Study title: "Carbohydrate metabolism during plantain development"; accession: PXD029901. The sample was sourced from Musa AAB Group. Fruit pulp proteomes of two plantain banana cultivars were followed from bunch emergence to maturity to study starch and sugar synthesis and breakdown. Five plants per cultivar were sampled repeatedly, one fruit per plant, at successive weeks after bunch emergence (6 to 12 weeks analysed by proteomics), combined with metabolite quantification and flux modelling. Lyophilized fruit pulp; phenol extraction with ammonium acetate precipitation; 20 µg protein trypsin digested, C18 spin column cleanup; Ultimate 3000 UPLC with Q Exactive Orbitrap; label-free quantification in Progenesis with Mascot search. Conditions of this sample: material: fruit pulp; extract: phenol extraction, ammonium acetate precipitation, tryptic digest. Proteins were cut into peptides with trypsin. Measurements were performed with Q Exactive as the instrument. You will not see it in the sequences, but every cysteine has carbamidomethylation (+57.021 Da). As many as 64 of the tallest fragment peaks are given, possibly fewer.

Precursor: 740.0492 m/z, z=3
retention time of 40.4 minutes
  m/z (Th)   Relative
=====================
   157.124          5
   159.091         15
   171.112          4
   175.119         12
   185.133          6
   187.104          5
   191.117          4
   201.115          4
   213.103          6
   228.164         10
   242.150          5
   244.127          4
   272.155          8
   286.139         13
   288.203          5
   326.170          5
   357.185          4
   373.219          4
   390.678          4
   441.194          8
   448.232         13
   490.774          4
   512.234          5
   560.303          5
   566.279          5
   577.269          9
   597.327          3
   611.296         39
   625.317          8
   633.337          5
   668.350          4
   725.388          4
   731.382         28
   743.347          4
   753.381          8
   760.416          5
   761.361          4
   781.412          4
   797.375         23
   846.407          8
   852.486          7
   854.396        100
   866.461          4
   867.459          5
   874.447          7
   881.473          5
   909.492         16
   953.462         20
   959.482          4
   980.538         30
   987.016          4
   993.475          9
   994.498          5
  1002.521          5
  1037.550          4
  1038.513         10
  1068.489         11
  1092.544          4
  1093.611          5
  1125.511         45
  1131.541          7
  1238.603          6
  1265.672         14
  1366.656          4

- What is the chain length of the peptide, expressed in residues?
  20 residues.

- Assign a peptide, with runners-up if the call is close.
  VKPDLDALGALGDVGWYCIR
Estimated confidence: high, 99%

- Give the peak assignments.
  159.091 -> imm W, 171.112 -> internal LG, 175.119 -> y1, 242.150 -> internal ALG, 286.139 -> internal LGD, 288.203 -> y2, 326.170 -> b6-NH3(2+), 390.678 -> y5-NH3(2+), 441.194 -> internal PDLD, 448.232 -> y3, 490.774 -> b10(2+), 512.234 -> internal PDLDA, 611.296 -> y4, 625.317 -> internal PDLDAL, 633.337 -> b13(2+), 797.375 -> y5, 852.486 -> b8, 854.396 -> y6, 953.462 -> y7, 980.538 -> b10, 1068.489 -> y8, 1125.511 -> y9, 1238.603 -> y10, 1265.672 -> b13, 1366.656 -> y12

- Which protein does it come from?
  (wild Malaysian banana) hypothetical protein (GSMUA_136680.1, A0A804IVT3, Musa acuminata), residues 180 to 199 (other genes whose proteins hold it: 1).

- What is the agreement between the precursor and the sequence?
  The calculated value is m/z 740.0490, and the resulting error is +0.2 ppm.